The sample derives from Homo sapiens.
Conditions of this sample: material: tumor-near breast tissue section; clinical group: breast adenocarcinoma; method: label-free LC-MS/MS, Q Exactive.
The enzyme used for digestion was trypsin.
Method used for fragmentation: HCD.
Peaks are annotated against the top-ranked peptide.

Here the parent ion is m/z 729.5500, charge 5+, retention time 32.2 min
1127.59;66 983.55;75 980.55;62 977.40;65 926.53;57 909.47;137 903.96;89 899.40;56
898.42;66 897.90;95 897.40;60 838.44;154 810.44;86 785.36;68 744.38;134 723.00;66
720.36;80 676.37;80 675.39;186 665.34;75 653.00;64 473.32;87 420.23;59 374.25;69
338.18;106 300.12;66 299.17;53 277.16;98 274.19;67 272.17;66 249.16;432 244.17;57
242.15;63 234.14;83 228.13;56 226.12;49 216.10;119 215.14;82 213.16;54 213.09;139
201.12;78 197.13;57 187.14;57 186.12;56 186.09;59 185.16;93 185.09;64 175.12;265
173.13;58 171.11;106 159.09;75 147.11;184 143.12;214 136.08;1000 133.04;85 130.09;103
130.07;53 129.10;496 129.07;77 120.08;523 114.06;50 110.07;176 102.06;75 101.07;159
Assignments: {"y1": 175.12, "y3": 374.25, "y4": 473.32, "y6": 675.39, "y7": 838.44, "y8": 909.47, "y16(2+)": 903.96, "b2": 277.16, "a2": 249.16, "int(PSD)": 300.12, "imm. E": 102.06, "imm. F": 120.08, "imm. C(cam)": 133.04, "imm. Y": 136.08}
Plausible peptides:
#1 YLTNAYSRDEFTNTC(+57.02)PSDKEVEIAYSDVAKR as its M+1 isotope - good
Monoisotopic mass: 3641.6944 Da
Explained intensity: 42%
Backbone bonds with an ion: 8 of 30
From protein: Chloride intracellular channel protein 4 (CLIC4, Q9Y696)
Position in protein: 220-250
Precursor neutral mass: 3642.714 Da (M+1 peak)